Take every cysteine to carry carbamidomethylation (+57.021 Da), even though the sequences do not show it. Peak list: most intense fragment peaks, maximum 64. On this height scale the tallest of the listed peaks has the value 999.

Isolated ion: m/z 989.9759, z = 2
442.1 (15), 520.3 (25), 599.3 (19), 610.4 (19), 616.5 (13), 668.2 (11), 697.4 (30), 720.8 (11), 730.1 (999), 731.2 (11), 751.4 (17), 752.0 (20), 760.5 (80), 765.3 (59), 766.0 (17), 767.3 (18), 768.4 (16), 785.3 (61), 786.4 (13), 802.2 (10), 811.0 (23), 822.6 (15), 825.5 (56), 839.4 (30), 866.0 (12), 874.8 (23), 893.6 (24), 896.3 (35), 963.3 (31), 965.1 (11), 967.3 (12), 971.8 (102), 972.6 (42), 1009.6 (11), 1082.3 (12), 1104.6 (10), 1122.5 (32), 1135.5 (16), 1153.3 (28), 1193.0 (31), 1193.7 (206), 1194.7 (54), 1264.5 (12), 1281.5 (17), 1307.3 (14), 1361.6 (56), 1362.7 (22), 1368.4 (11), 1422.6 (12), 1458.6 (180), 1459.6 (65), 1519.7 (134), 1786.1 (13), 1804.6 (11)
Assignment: ETGATPDNAQTYNTNLIR (confidence 0.99)
Theoretical neutral mass: 1977.9392 Da; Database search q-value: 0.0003; Precursor neutral mass: 1977.937 Da
Ion assignments: y6 = 730.1; y6 M+1 = 731.2; y13++ = 760.5; y14++ = 811.0; b9-H2O = 839.4; y16++ = 874.8; y7 = 893.6; y9 = 1122.5; y10 = 1193.7; y10 M+1 = 1194.7; y13 = 1519.7

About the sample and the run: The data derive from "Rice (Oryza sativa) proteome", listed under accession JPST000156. Material from Oryza sativa was analysed. Shotgun proteogenomics of undifferentiated cultured rice cells to build a proteome database that maps peptides to the rice genome and finds novel gene features. Tryptic digests were analysed unfractionated or after strong cation exchange or isoelectric focusing fractionation. The enzyme used for digestion was trypsin. Measurements were performed with LTQ Orbitrap as the instrument. Fragments were measured at unit resolution, so match them within 0.5 m/z.